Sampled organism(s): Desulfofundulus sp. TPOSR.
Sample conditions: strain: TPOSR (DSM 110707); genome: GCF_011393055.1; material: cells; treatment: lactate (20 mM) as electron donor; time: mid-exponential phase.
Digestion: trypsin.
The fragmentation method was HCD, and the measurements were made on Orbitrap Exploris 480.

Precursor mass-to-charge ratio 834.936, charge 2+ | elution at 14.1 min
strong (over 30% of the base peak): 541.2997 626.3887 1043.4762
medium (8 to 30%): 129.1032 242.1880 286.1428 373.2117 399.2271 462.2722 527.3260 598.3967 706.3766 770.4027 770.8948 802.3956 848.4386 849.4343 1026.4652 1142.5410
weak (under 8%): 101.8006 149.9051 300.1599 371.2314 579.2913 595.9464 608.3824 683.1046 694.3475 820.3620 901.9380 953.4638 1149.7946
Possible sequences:
1. VGEIKVPGGQKEGEANG, 90%
Modified residues: none
Chemical formula: C70H117N21O26
Calculated monoisotopic mass: 1667.8479 Da
Intensity explained: 58%
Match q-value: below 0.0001
Neutral mass: 1667.857 Da
Residues whose order the peaks leave open: V1-E3, P7-G17
Peak annotations:
- 1043.4762: y11
- 1142.5410: y12 +V
- 286.1428: b3 +VGE
- 399.2271: b4 +I
- 527.3260: b5 +K
- 626.3887: b6 +V
- 1026.4652: y11-NH3
- 608.3824: b6-H2O
- 129.1032: a2
- 371.2314: a4
- 598.3967: a6
- 242.1880: internal IK